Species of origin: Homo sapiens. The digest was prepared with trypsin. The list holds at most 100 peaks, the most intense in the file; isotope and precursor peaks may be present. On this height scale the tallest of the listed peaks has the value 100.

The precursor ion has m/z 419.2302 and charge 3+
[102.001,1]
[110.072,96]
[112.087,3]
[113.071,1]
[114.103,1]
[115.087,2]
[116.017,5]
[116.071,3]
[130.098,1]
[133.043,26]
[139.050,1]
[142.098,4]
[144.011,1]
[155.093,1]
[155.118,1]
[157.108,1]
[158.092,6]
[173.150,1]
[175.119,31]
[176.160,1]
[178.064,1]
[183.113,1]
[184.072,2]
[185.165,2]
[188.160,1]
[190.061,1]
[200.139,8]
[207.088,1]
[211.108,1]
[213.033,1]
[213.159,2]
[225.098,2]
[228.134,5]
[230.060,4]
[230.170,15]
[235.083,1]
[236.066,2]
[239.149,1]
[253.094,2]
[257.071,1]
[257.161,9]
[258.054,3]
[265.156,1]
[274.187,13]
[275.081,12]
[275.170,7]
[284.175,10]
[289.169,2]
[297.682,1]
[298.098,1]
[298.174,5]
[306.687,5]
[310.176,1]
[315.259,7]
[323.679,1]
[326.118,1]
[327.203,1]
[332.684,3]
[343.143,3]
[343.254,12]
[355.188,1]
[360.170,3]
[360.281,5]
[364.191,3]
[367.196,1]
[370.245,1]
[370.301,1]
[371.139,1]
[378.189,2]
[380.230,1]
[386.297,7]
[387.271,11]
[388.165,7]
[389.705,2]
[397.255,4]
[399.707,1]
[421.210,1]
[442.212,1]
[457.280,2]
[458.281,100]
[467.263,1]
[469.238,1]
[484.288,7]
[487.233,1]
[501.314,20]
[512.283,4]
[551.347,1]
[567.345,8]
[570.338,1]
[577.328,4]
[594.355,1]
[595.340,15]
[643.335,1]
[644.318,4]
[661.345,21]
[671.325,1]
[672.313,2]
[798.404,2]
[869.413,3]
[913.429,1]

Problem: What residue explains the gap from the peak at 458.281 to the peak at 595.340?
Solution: The residue mass of histidine (H) is 137.059, which matches the gap of 137.059.

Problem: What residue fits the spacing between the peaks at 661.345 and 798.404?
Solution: That is a gap of 137.059, so it matches histidine (H) (residue mass 137.059).

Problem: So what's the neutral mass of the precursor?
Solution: 1254.669 Da, where the mass equals 3 times (m/z − 1.00728).

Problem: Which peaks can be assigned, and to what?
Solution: 175.12 y1 | 274.19 y2 | 387.27 y3 | 501.31 y4 | 661.35 y5 | 798.40 y6 | 399.71 y6^2+ | 913.43 y7 | 343.25 b1 | 458.28 b2 | 595.34 b3 | 298.17 b3^2+ | 378.19 b4^2+ | 869.41 b5 | 157.11 y1-H2O | 158.09 y1-NH3 | 257.16 y2-NH3 | 370.25 y3-NH3 | 484.29 y4-NH3 | 644.32 y5-NH3 | 577.33 b3-H2O | 289.17 b3-H2O^2+ | 315.26 a1 | 567.35 a3 | 185.17 internal-IV-CO | 200.14 internal-NI-CO | 213.16 internal-IV | 225.10 internal-DH-CO | 228.13 internal-NI | 253.09 internal-DH | 275.08 internal-C(cam)N | 298.10 internal-HC(cam) | 327.20 internal-NIV | 388.17 internal-C(cam)NI | 487.23 internal-C(cam)NIV | 110.07 H immonium | 112.09 R-NH3 immonium | 133.04 C(cam) immonium | 230.17 intact tag

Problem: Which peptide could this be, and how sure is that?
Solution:
* (tmt)-LDHC(cam)NIVR, secure, 99%